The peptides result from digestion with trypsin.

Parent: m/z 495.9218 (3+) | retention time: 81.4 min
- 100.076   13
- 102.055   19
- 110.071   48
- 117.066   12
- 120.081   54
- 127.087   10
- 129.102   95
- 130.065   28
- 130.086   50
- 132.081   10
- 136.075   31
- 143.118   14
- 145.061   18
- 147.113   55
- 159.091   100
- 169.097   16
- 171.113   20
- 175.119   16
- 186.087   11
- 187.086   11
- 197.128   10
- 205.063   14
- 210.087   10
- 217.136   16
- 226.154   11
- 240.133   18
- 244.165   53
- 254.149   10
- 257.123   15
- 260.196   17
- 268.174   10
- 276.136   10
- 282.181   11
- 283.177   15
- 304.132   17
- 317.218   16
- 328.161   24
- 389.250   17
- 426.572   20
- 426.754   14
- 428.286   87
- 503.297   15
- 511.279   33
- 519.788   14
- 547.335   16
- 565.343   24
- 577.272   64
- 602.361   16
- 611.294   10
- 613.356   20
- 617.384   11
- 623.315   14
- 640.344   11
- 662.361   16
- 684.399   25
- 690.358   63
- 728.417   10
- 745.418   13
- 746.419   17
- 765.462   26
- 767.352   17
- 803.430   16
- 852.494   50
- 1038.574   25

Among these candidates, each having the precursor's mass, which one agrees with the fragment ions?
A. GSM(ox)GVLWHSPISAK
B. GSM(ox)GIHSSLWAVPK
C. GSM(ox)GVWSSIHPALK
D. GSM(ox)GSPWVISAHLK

C, that is, GSM(ox)GVWSSIHPALK.

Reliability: 99%
Assigned peaks: 147.113: y1, 260.196: y2, 428.286: y4, 565.343: y5, 283.177: y5++, 765.462: y7, 852.494: y8, 426.754: y8++, 1038.574: y9, 519.788: y9++, 145.061: b2, 129.102: y1-H2O, 130.086: y1-NH3, 511.279: y9-NH3++, 117.066: a2, 282.181: int PAL, 304.132: int M(ox)GV, 110.071: Imm-H, 159.091: Imm-W